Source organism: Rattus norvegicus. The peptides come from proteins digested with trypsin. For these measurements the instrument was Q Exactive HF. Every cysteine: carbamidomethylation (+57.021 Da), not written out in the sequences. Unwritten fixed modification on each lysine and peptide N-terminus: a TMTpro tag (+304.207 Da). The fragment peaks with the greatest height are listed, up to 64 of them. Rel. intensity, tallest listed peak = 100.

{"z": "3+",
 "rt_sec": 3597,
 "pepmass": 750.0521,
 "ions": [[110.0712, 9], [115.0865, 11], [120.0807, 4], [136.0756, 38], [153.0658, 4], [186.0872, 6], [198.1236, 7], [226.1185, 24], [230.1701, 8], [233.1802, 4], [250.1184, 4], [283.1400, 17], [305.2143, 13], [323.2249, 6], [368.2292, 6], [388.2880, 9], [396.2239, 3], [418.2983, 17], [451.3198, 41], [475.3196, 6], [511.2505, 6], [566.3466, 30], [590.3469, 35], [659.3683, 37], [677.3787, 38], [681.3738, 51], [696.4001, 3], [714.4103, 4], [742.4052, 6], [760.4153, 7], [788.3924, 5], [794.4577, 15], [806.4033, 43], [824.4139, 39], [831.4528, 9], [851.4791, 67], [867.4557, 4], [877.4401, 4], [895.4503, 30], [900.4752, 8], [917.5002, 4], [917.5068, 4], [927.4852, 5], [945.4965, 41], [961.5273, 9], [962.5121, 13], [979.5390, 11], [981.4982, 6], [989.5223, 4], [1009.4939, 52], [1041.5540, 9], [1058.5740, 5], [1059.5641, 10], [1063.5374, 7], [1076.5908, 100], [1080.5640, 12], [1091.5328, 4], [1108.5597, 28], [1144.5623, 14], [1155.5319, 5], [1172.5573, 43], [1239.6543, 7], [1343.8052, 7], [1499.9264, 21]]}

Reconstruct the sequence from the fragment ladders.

A neutral mass of 2247.134 Da follows from the precursor at m/z 750.0521 with charge 3+.

For the y series, read from the C-terminus and start from water plus a proton (19.018):
y1 451.3198: +432.3020 = K(+304.21)
y2 566.3466: +115.0268 = D
y3 681.3738: +115.0272 = D
y4 794.4577: +113.0839 = L/I
y5 851.4791: +57.0214 = G
y6 979.5390: +128.0599 = Q
y7 1076.5908: +97.0518 = P
y8 1239.6543: +163.0635 = Y
From the final y ion to the full peptide (MH+): 1008.49 = an unread stretch

The b series goes from the N-terminus, and its starting value is a proton (1.007):
b1 418.2983: +417.2910 = L/I with the terminal +304.21
b2 475.3196: +57.0213 = G
b3 590.3469: +115.0273 = D
b4 677.3787: +87.0318 = S
b5 824.4139: +147.0352 = M(+15.99)
b6 895.4503: +71.0364 = A
b7 1009.4939: +114.0436 = N
b8 1172.5573: +163.0634 = Y

Matched peptide: LGDSM(ox)ANYPQGLDDK. Calculated mass: 2247.134 Da. The masses do not tell L from I, so that choice is not read from the ladders.

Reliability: 0.99
Fragment annotation: 136.0756 Imm-Y | 186.0872 internal-AN | 198.1236 internal-PQ-CO | 226.1185 internal-PQ | 283.1400 internal-PQG | 305.2143 tag ion | 396.2239 internal-PQGL | 418.2983 b1 | 451.3198 y1 | 475.3196 b2 | 511.2505 internal-PQGLD | 566.3466 y2 | 590.3469 b3 | 659.3683 b4-H2O | 677.3787 b4 | 681.3738 y3 | 760.4153 b5-CH4SO | 794.4577 y4 | 806.4033 b5-H2O | 824.4139 b5 | 831.4528 b6-CH4SO | 851.4791 y5 | 867.4557 a6 | 877.4401 b6-H2O | 895.4503 b6 | 945.4965 b7-CH4SO | 961.5273 y6-H2O | 962.5121 y6-NH3 | 979.5390 y6 | 981.4982 a7 | 1009.4939 b7 | 1058.5740 y7-H2O | 1059.5641 y7-NH3 | 1076.5908 y7 | 1108.5597 b8-CH4SO | 1144.5623 a8 | 1155.5319 b8-NH3 | 1172.5573 b8 | 1239.6543 y8